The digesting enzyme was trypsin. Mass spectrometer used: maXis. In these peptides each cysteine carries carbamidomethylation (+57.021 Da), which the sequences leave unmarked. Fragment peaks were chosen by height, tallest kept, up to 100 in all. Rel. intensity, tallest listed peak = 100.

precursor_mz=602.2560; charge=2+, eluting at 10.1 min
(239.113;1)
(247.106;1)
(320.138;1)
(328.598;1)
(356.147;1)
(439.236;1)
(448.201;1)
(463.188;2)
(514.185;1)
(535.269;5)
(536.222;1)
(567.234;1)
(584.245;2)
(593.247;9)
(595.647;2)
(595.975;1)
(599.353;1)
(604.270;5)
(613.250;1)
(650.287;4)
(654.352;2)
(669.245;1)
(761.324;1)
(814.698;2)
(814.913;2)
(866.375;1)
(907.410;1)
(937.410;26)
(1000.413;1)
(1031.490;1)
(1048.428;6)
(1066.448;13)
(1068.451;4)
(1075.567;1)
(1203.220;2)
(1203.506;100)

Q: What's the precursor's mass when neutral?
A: Computed: 1202.497 Da. Method: (m/z − 1.00728) × 2.

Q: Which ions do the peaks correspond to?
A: [(239.113, "a2"), (320.138, "b3-18"), (535.269, "y4"), (593.247, "prec-18^2"), (650.287, "y5"), (669.245, "b6"), (761.324, "y6-18"), (866.375, "y7"), (937.410, "y8"), (1048.428, "y9-18"), (1066.448, "y9"), (1203.506, "prec")]

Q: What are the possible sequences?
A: HEASEDCISR
P(correct): 99%

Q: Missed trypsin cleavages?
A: None present.